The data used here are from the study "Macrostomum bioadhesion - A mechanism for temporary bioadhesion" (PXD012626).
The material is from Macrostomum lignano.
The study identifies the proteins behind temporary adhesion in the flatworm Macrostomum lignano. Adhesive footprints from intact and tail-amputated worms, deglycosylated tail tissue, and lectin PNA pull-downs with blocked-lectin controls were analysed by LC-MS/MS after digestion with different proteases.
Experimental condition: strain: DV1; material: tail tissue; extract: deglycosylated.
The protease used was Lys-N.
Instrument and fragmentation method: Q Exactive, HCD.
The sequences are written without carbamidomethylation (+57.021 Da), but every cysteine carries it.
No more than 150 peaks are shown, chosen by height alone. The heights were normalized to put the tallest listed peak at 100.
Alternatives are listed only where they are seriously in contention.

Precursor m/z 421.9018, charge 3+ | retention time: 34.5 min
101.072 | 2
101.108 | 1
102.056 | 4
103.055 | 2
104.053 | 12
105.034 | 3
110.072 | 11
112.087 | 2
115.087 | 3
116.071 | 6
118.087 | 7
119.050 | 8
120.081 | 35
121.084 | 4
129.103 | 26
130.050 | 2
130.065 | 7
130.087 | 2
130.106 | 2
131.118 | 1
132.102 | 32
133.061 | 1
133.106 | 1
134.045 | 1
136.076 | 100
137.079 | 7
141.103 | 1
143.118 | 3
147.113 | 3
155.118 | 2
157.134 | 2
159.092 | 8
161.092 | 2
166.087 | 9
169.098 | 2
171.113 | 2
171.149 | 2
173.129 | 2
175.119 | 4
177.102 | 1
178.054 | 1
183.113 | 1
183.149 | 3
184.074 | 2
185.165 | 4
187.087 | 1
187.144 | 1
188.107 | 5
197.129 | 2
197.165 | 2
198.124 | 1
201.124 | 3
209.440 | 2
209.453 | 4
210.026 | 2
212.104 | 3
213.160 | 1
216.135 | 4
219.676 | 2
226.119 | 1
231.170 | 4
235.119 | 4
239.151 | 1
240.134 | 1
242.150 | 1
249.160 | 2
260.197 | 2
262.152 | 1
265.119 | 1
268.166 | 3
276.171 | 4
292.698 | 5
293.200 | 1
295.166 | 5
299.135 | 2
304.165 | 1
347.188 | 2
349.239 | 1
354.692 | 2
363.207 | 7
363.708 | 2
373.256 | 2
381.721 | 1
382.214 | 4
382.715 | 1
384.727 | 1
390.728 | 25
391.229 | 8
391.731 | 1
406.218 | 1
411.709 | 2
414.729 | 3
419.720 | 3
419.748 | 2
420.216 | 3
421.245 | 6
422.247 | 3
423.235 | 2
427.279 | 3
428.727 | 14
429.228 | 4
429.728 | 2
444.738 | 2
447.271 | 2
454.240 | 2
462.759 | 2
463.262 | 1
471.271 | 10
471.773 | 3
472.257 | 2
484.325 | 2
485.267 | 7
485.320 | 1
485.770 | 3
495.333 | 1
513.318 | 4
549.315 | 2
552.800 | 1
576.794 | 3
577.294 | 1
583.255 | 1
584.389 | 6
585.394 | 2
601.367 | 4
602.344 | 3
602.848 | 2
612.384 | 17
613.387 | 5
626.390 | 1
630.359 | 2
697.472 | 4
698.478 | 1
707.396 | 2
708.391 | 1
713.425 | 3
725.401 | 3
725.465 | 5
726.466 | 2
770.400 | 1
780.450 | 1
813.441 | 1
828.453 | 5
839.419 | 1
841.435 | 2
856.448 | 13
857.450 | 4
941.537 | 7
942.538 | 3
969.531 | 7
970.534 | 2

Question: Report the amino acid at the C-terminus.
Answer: Leucine or isoleucine, written L/I.

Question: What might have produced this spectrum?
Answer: KAARPNSMLYL
Posterior probability: 99%

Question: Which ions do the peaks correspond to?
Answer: y1+ at 132.102 | y2+ at 295.166 | b4+ at 427.279 | b7+ at 725.401 | b7++ at 363.207 | b8+ at 856.448 | b8++ at 428.727 | b9+ at 969.531 | b9++ at 485.267 | b2-NH3+ at 183.113 | b7-H2O+ at 707.396 | b7-NH3++ at 354.692 | b8-NH3+ at 839.419 | b8-H2O++ at 419.720 | b8-NH3++ at 420.216 | a1+ at 101.108 | a8+ at 828.453 | a9+ at 941.537 | internal-PNS at 299.135 | immonium M at 104.053 | immonium R-NH3 at 112.087 | immonium Y at 136.076 | y1+ M+1 at 133.106 | immonium Y M+1 at 137.079 | b7++ M+1 at 363.708 | b8++ M+1 at 429.228 | b8++ M+2 at 429.728 | b9++ M+1 at 485.770 | b8+ M+1 at 857.450 | a9+ M+1 at 942.538 | b9+ M+1 at 970.534

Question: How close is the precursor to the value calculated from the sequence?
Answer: From the calculated m/z, 421.9008, an error of +2.4 ppm follows.